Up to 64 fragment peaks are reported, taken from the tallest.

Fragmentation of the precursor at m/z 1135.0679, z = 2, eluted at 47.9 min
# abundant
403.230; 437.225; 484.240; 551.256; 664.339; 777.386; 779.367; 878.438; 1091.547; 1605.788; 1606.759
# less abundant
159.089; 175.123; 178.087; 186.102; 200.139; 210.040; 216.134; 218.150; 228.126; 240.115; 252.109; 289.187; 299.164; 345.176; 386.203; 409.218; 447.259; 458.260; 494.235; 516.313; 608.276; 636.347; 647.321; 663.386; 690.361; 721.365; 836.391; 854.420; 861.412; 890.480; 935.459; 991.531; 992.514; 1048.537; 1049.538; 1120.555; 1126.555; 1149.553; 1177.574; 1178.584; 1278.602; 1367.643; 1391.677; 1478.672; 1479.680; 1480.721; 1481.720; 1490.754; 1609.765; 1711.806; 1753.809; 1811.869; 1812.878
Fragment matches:
216.134: b2
345.176: b3
458.260: b4
484.240: y4
854.420: y7
1091.547: y18^2
1126.555: prec-NH3^2
1177.574: y10-H2O
1178.584: y10-H2O isotope
1367.643: y11
1480.721: y12
1481.720: y12 isotope
1609.765: y13
1811.869: y15
1812.878: y15 isotope
Putative peptide: SKELTTEID[Carbamidomethyl]NNIEQISSYK
Certainty: medium

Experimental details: The sample material stems from Mus musculus. Experimental condition: extract: anti-Kv1.2 immunoprecipitate (CHAPS-solubilised). The proteins were cleaved with trypsin. Acquisition instrument: Q Exactive.